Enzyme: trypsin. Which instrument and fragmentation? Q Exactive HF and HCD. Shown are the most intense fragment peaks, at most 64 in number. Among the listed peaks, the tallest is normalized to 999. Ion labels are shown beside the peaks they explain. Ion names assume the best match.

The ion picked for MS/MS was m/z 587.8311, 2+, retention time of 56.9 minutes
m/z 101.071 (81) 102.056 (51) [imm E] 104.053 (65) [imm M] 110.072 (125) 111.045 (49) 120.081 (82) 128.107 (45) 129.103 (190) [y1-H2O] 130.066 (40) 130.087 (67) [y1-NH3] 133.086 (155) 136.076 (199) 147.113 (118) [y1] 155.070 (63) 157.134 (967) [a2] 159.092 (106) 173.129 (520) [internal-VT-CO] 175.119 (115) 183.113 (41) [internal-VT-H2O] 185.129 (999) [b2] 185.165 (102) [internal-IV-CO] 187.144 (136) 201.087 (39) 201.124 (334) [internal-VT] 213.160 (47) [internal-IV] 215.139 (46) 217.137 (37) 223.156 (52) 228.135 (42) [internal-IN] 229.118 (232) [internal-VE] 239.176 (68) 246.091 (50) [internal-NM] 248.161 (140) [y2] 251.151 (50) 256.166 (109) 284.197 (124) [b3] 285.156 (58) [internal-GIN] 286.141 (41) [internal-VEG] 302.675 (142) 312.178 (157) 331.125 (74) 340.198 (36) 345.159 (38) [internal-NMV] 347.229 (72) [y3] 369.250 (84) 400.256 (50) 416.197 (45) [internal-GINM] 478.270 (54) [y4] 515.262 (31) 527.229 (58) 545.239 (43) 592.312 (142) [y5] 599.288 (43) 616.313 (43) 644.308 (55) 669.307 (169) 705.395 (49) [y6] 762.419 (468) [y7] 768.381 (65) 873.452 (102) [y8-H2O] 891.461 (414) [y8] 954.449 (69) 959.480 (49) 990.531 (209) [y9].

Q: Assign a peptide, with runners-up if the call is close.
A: {"AIVEGINMVTK": "secure"}

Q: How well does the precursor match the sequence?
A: Theoretical m/z = 587.8286, thus error = +4.2 ppm.